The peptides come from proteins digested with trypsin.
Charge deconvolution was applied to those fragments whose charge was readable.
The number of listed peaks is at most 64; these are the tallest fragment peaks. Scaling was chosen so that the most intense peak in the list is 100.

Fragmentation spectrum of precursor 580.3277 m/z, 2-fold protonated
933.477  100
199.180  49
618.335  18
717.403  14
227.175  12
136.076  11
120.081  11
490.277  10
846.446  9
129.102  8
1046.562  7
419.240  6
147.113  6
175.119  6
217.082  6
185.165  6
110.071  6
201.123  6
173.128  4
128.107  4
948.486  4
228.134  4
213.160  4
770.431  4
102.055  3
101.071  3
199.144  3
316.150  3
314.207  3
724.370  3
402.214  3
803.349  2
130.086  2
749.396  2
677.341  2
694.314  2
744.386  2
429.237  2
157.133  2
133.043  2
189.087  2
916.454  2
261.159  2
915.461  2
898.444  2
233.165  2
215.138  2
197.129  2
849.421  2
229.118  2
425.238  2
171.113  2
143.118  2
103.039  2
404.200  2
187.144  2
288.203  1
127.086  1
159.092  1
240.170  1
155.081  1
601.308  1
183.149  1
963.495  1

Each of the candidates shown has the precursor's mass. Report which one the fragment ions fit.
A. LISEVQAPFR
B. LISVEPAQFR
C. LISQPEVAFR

Option: A; peptide: LISEVQAPFR.

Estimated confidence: 0.99
Fragment assignments: 175.12 y_1, 419.24 y_3, 490.28 y_4, 618.34 y_5, 717.40 y_6, 846.45 y_7, 933.48 y_8, 1046.56 y_9, 227.18 b_2, 314.21 b_3, 402.21 y_3-NH3, 601.31 y_5-NH3, 915.46 y_8-H2O, 916.45 y_8-NH3, 425.24 b_4-H2O, 199.18 a_2, 173.13 int(IS-CO), 189.09 int(SE-CO), 201.12 int(IS), 217.08 int(SE), 228.13 int(VQ), 229.12 int(EV), 316.15 int(SEV), 429.24 int(ISEV), 101.07 imm. Q, 102.06 imm. E, 120.08 imm. F